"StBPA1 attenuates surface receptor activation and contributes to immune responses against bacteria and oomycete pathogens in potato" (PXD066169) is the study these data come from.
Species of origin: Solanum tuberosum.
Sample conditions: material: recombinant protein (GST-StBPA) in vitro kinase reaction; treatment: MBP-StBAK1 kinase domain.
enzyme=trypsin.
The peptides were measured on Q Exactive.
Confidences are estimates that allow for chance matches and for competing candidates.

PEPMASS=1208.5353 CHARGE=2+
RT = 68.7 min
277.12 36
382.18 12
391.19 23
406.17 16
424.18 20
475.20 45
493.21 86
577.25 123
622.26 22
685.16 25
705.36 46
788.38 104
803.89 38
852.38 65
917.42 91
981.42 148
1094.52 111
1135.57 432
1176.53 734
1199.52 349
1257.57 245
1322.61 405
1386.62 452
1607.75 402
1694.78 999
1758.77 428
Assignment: EFFSFSGDIEYLEM[+15.9949]KGESER
Match probability: 99%
Calculated monoisotopic mass: 2415.0577 Da; Error: -0.7 ppm
Ions assigned: 391.19 (y3) | 577.25 (y5) | 705.36 (y6) | 852.38 (y7) | 981.42 (y8) | 1094.52 (y9) | 1257.57 (y10) | 1386.62 (y11) | 1758.77 (y15) | 277.12 (b2) | 424.18 (b3) | 788.38 (y7-CH4SO) | 1322.61 (y11-CH4SO) | 1607.75 (y14-CH4SO) | 1694.78 (y15-CH4SO) | 406.17 (b3-H2O) | 493.21 (b4-H2O) | 1176.53 (prec-CH4SO++) | 1199.52 (prec-H2O++) | 382.18 (int(FFS))